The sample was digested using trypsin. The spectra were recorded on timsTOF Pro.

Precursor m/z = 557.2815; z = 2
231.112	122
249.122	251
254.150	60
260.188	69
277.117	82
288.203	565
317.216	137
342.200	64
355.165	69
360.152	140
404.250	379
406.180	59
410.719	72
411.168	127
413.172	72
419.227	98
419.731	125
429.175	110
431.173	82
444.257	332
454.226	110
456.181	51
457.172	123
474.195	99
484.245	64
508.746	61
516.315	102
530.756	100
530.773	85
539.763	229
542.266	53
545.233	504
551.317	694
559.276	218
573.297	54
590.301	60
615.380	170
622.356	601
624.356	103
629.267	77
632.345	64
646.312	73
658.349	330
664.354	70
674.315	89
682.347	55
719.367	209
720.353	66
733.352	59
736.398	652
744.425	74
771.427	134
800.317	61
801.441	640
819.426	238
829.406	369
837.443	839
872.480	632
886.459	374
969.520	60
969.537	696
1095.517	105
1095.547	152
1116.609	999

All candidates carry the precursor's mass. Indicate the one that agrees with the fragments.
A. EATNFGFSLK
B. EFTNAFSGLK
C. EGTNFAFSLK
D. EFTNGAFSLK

EFTNAFSGLK, listed as B.

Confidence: 99%
Explained peaks: 249.122 (a2), 277.117 (b2), 317.216 (y3), 360.152 (b3-H2O), 404.250 (y4), 419.227 (y8^2), 474.195 (b4-H2O), 484.245 (y9-NH3^2), 545.233 (b5-H2O), 551.317 (y5), 622.356 (y6), 719.367 (y7-NH3), 736.398 (y7), 819.426 (y8-H2O), 837.443 (y8)